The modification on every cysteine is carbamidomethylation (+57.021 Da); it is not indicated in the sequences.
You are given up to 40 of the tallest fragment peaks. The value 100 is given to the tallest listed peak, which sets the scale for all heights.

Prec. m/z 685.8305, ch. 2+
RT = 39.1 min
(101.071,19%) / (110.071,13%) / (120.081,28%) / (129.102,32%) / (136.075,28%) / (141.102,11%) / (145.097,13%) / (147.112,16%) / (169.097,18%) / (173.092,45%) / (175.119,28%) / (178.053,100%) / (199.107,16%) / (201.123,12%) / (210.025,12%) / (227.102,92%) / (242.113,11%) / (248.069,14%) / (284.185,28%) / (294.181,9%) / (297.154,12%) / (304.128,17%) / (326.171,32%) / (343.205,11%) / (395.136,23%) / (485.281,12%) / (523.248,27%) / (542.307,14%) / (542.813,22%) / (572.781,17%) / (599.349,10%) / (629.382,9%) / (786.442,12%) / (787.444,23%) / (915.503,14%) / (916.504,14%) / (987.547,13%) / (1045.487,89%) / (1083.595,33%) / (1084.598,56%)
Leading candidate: PEVPEEQGSKDR (confidence 55%)
Observed mass: 1369.646 Da
Annotation: 175.119 is y1, 1045.487 is y9, 523.248 is y9^2+, 572.781 is y10^2+, 227.102 is b2, 326.171 is b3, 199.107 is a2, 101.071 is Q immonium

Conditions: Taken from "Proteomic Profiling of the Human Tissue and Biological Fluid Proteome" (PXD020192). The sample material stems from Homo sapiens. The sample: material: frontal cortex; clinical group: normal. The peptides result from digestion with trypsin. Spectra from Q Exactive HF, fragmentation method HCD.